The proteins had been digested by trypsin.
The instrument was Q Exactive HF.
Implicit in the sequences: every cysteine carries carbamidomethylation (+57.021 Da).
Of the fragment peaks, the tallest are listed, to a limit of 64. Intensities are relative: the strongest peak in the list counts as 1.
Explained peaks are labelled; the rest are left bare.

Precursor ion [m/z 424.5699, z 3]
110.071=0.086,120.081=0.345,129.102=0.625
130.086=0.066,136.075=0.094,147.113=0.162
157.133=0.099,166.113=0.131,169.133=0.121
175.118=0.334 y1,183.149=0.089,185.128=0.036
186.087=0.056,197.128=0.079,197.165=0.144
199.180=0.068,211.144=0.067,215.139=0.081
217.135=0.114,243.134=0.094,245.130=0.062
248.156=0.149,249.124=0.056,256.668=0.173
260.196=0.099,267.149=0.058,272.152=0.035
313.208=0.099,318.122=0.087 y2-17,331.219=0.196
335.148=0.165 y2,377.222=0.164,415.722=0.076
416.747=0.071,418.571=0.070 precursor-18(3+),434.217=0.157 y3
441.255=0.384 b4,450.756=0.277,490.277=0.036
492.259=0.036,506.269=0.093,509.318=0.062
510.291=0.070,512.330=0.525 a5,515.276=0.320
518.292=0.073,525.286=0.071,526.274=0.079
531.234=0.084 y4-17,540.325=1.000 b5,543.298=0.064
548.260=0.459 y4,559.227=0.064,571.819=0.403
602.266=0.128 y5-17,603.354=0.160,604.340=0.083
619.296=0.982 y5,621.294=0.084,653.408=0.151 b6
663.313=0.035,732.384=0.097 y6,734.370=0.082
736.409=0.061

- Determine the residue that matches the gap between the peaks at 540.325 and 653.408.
  A residue mass of 113.084, that of leucine or isoleucine (L/I), matches the observed gap of 113.083.

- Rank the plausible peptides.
  #1 GRLNVLANVCR	very high

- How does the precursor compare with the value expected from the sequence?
  Theory gives m/z 424.5716; the error is then -3.9 ppm.

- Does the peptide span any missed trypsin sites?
  Total missed: 1 (after R2).

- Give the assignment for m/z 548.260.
  That's y4 at m/z 548.260, in other words the last 4 residues (NVCR), charge 1+.

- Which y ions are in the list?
  y1, y2, y3, y4, y5 and y6.